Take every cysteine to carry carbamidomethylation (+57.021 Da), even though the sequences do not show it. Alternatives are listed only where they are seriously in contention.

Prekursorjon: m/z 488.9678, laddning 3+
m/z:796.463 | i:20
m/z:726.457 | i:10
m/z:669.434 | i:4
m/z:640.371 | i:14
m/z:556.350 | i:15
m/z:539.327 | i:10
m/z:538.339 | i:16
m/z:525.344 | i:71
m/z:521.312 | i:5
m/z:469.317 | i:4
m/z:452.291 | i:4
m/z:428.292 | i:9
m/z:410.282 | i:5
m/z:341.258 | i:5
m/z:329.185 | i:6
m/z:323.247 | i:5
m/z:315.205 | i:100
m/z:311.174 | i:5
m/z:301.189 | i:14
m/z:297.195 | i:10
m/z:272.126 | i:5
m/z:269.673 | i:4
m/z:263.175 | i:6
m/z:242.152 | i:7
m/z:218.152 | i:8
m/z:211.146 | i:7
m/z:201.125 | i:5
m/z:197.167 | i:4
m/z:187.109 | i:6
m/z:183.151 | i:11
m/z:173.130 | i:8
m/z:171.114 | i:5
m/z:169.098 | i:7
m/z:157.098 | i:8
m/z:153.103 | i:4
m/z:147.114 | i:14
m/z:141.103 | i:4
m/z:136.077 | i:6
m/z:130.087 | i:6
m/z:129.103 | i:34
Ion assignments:
y1 147.114
y2 218.152
y3 315.205
y4 428.292
y5 525.344
y5²⁺ 263.175
y6 640.371
y8 796.463
b3 341.258
b4 469.317
b5 556.350
b6 669.434
b7 726.457
y1-H2O 129.103
y1-NH3 130.087
y2-NH3 201.125
y3-H2O 297.195
y4-H2O 410.282
b2-NH3 211.146
b3-H2O 323.247
b4-NH3 452.291
b5-H2O 538.339
b5-NH3 539.327
b5-H2O²⁺ 269.673
PA-CO internal 141.103
GV internal 157.098
PA internal 169.098
IG internal 171.114
LQ internal 242.152
GVD internal 272.126
LQS-H2O internal 311.174
LQS internal 329.185
Proposed peptides:
1. KVLQSIGVDPLPAK	99%
PTMs: none
Mass error: +7.1 ppm
Explained intensity: 88%
Protein: Follistatin-related protein 4 (FSTL4, Q6MZW2)
Position in protein: 533-546
Protein's organism: Homo sapiens
Precursor neutral mass: 1463.882 Da

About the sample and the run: Taxonomy: Homo sapiens. Fragmentation: HCD.